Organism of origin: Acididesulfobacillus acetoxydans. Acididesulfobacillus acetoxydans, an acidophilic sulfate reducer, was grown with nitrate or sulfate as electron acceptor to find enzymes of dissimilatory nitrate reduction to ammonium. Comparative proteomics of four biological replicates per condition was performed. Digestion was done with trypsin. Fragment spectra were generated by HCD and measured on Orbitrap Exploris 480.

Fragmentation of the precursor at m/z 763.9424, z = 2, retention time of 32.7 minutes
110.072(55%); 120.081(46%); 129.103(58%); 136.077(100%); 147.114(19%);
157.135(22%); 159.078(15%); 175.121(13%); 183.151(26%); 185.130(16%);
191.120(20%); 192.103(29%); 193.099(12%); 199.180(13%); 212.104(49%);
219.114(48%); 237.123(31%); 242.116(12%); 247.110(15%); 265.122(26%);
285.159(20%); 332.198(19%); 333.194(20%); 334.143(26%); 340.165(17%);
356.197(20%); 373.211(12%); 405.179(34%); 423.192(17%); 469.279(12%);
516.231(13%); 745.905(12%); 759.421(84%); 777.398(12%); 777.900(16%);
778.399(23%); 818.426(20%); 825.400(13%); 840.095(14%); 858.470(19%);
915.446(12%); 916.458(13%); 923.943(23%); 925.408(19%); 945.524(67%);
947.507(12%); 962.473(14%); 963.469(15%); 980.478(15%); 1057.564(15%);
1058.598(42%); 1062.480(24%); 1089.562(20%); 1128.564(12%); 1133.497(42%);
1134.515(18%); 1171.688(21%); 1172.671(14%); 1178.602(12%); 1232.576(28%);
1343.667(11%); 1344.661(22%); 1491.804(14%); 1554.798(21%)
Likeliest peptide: GNLALISVPGVYAPR
Confidence in the match: 0.99
PTMs: none; Molecular formula: C70H115N19O19; Precursor error: +5.6 ppm; Intensity explained: 24%; Bond coverage: 6 of 14; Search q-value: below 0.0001; Organism: Acididesulfobacillus acetoxydans; Neutral mass: 1525.870 Da
Interpreted peaks: 136.08 is immonium Y; 175.12 is y1; 285.16 is b3; 356.20 is b4; 469.28 is b5; 759.42 is y7; 945.52 is y9; 1058.60 is y10; 1171.69 is y11